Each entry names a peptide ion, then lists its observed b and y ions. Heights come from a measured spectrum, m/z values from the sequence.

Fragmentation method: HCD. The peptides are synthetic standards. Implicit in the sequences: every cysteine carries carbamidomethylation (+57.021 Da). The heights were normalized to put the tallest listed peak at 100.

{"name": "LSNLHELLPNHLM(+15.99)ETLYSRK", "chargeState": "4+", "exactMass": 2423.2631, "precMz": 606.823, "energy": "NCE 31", "peakList": [[147.1128,29,"y1+"],[201.1234,28,"b2+"],[277.1583,15,"y4++"],[315.1663,8,"b3+"],[347.6796,8,"b6++"],[390.2459,25,"y3+"],[502.2574,10,"y12+++"],[553.3093,75,"y4+"],[565.3093,9,"b5+"],[566.3115,4,"b10++"],[634.8409,10,"b11++"],[647.3347,17,"y10++"],[666.3473,49,"y16+++"],[691.3830,5,"b12++"],[694.3519,37,"b6+"],[704.0420,8,"y17+++"],[704.3561,23,"y11++"],[742.0563,18,"y18+++"],[752.8824,100,"y12++"],[760.0598,4,"b19+++"],[764.9007,14,"b13++"],[767.4410,16,"y6+"],[771.0670,80,"y19+++"],[807.4359,57,"b7+"],[809.4245,31,"y13++"],[829.4219,7,"b14++"],[865.9666,12,"y14++"],[879.9458,7,"b15++"],[896.4836,13,"y7+"],[920.5200,17,"b8+"],[930.4879,21,"y15++"],[936.4879,6,"b16++"],[999.0173,5,"y16++"],[1043.5190,17,"y8+"],[1156.6030,6,"y9+"]]}

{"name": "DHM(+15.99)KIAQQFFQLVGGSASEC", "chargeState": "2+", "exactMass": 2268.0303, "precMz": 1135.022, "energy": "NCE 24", "peakList": [[179.0485,17,"y1+"],[395.1231,12,"y3+"],[400.1285,11,"b3+"],[641.3076,12,"b5+"],[667.2352,100,"y7+"],[712.3447,16,"b6+"],[766.3036,21,"y8+"],[830.4193,11,"b14++"],[879.3876,19,"y9+"],[968.4619,16,"b8+"],[981.4805,19,"b18++"],[1007.4462,21,"y10+"],[1046.0018,63,"b19++"],[1077.5090,35,"y19++"],[1115.5303,16,"b9+"],[1154.5146,15,"y11+"],[1262.5986,20,"b10+"],[1429.6416,15,"y13+"],[1503.7413,33,"b12+"],[1602.8097,51,"b13+"]]}

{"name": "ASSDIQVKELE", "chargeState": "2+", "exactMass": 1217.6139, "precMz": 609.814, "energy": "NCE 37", "peakList": [[148.0604,67,"y1+"],[159.0764,65,"b2+"],[246.1084,4,"b3+"],[261.1445,26,"y2+"],[361.1354,55,"b4+"],[390.1871,5,"y3+"],[474.2195,14,"b5+"],[518.2820,100,"y4+"],[574.2957,3,"y10++"],[602.2780,13,"b6+"],[617.3505,48,"y5+"],[701.3464,13,"b7+"],[745.4091,26,"y6+"],[858.4931,11,"y7+"],[958.4840,28,"b9+"],[973.5201,5,"y8+"],[1060.5521,4,"y9+"],[1071.5681,3,"b10+"]]}

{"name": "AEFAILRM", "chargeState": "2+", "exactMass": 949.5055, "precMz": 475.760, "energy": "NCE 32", "peakList": [[150.0583,3,"y1+"],[201.0870,47,"b2+"],[266.6674,2,"y4++"],[306.1594,8,"y2+"],[348.1554,13,"b3+"],[375.7202,1,"y6++"],[419.1925,3,"b4+"],[419.2435,32,"y3+"],[532.3276,57,"y4+"],[603.3647,77,"y5+"],[750.4331,100,"y6+"],[801.4617,1,"b7+"],[879.4757,4,"y7+"]]}

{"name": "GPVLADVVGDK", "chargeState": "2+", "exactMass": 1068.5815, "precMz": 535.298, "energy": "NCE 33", "peakList": [[147.1128,12,"y1+"],[155.0815,100,"b2+"],[254.1499,66,"b3+"],[262.1397,4,"y2+"],[319.1612,27,"y3+"],[367.2340,9,"b4+"],[408.7267,1,"y8++"],[418.2296,18,"y4+"],[438.2711,3,"b5+"],[506.7873,9,"y10++"],[517.2980,15,"y5+"],[553.2980,2,"b6+"],[632.3250,25,"y6+"],[652.3665,1,"b7+"],[703.3621,73,"y7+"],[816.4462,74,"y8+"],[915.5146,23,"y9+"]]}